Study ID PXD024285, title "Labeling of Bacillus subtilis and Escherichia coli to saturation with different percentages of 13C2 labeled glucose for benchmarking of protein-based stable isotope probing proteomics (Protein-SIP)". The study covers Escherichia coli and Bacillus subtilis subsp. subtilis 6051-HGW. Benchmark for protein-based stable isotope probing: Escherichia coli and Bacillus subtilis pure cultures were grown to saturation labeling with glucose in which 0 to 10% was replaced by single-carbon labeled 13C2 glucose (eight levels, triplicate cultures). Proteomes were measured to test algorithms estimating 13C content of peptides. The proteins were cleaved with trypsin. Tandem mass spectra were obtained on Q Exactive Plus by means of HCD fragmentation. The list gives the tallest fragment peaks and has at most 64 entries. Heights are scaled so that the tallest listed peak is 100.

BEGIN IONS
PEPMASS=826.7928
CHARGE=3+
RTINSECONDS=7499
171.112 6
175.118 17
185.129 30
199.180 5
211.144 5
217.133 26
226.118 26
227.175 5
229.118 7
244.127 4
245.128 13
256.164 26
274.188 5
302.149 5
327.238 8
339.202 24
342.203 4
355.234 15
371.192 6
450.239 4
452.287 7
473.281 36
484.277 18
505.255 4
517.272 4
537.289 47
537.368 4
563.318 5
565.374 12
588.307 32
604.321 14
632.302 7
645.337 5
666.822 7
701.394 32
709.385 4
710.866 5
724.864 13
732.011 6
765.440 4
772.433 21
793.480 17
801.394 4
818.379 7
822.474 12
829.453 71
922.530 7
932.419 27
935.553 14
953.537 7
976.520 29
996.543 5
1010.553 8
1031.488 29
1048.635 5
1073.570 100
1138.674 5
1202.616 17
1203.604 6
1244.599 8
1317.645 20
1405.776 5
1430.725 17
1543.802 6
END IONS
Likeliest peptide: ALAVEPQILLLDEPFGALDAQVR, probability 99%
Mods: none; Elemental formula: C113H184N28O34; Precursor error: +1.4 ppm; Backbone bonds with an ion: 19 of 22; Taxon: Escherichia coli; Measured neutral mass: 2477.357 Da; Order not shown by the fragments: A1-L2, P6-Q7, A20-Q21
Annotation: 171.112: int. AV, 175.118: y1, 185.129: b2, 199.180: int. IL-CO, 217.133: int. PF-CO, 226.118: int. PQ, 227.175: int. IL, 229.118: int. VE, 245.128: int. PF, 256.164: b3, 274.188: y2, 302.149: int. PFG, 327.238: a4, 339.202: int. PQI, 342.203: int. LLD, 355.234: b4, 371.192: int. ALDA, 452.287: int. PQIL, 473.281: y4, 484.277: b5, 537.289: y10++, 563.318: b6-H2O, 565.374: int. PQILL, 588.307: y5, 701.394: y6, 709.385: b7, 772.433: y7, 822.474: b8, 829.453: y8, 935.553: b9, 976.520: y9, 1048.635: b10, 1073.570: y10, 1202.616: y11, 1317.645: y12, 1405.776: b13, 1430.725: y13, 1543.802: y14
Probable second peptide in the scan: RPDYIKEFWNVVNWDEAAAR [z=3] - 517.272: y5, 632.302: y6, 645.337: b5, 818.379: y7, 932.419: y8, 1031.488: y9, 1244.599: y11